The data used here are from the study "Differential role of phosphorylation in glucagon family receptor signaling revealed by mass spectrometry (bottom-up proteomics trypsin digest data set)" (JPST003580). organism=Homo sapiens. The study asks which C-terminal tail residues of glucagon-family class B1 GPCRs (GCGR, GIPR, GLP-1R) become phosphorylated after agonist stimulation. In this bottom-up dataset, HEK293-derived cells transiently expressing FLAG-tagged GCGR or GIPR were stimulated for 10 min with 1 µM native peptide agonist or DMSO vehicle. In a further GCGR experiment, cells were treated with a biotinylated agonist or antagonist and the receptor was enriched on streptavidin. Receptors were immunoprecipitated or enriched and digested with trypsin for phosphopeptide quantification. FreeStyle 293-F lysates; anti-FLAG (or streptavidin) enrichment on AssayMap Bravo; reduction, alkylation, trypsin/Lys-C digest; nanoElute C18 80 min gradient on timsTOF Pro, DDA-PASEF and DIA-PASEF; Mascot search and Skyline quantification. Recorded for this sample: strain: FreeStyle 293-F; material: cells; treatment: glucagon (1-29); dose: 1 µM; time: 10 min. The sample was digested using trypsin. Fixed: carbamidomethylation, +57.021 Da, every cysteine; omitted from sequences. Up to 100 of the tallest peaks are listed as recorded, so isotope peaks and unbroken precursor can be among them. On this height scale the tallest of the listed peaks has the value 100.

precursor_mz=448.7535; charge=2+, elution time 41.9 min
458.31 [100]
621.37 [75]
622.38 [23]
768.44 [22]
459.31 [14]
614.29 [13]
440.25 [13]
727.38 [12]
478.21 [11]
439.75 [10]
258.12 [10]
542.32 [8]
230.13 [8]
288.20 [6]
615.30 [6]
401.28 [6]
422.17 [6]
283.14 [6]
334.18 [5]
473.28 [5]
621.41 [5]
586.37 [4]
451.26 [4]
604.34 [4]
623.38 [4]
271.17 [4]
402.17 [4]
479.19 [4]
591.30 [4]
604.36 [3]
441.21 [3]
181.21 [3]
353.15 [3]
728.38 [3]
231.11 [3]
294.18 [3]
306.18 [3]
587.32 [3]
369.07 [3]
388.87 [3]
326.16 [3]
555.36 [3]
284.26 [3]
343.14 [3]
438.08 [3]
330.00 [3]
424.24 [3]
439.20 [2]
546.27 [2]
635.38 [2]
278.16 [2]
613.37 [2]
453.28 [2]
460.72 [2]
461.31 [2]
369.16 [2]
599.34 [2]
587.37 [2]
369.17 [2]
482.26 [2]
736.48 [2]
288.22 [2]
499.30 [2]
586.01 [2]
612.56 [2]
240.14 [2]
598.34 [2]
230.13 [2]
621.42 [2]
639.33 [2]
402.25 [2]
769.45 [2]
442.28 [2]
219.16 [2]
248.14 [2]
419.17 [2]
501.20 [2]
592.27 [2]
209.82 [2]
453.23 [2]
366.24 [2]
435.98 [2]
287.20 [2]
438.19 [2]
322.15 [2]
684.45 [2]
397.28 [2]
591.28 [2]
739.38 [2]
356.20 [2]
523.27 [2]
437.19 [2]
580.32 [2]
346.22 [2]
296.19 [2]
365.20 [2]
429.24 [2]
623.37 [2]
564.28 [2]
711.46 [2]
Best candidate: QFYGIIR
How sure: 0.98
Theoretical neutral mass: 895.4916 Da
Precursor error: +1.0 ppm
Share of listed intensity explained: 59%
Backbone bonds with an ion: 5 of 6
Species: Homo sapiens
Observed mass: 895.492 Da
Cleavage: one end was not made by the enzyme
Order taken from the database: I6-R7
Fragment matches:
- 248.14: a2
- 258.12: b2-H2O
- 271.17: y2-NH3
- 288.20: y2
- 334.18: internal YGI
- 401.28: y3
- 422.17: b3-NH3
- 439.20: b3
- 439.75: precursor-H2O++
- 440.25: precursor-NH3++
- 458.31: y4
- 459.31: y4 M+1
- 478.21: b4-H2O
- 479.19: b4-NH3
- 591.30: b5-H2O
- 592.27: b5-NH3
- 604.34: y5-NH3
- 621.37: y5
- 622.38: y5 M+1
- 623.38: y5 M+2
- 768.44: y6
- 769.45: y6 M+1